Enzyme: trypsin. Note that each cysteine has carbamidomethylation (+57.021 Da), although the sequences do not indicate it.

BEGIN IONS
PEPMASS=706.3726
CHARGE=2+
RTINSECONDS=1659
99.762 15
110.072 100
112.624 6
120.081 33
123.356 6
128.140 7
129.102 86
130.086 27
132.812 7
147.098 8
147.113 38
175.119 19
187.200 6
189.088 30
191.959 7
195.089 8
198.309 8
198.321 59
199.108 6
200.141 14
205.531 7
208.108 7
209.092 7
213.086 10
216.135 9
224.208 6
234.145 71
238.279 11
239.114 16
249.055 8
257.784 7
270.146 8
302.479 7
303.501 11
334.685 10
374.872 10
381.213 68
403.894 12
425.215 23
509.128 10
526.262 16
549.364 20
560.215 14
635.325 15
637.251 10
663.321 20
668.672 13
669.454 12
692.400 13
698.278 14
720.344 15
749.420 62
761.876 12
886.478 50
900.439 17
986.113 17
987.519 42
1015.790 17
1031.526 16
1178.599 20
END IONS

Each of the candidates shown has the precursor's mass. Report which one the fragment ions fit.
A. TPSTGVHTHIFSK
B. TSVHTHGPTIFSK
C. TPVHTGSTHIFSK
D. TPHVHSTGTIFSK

It's B: TSVHTHGPTIFSK. In terms of matched b and y ions, the counts are 6 for A, 14 for B, 6 for C and 6 for D.

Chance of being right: 0.99
Ions assigned: 110.07 = imm(H) | 120.08 = imm(F) | 129.10 = y1-H2O | 130.09 = y1-NH3 | 147.11 = y1 | 189.09 = b2 | 195.09 = int HG | 199.11 = int PT | 216.14 = y2-H2O | 234.15 = y2 | 239.11 = int HT | 270.15 = b3-H2O | 381.21 = y3 | 425.22 = b4 | 526.26 = b5 | 635.33 = a6 | 663.32 = b6 | 692.40 = y6 | 720.34 = b7 | 749.42 = y7 | 886.48 = y8 | 900.44 = b9-H2O | 987.52 = y9 | 1031.53 = b10 | 1178.60 = b11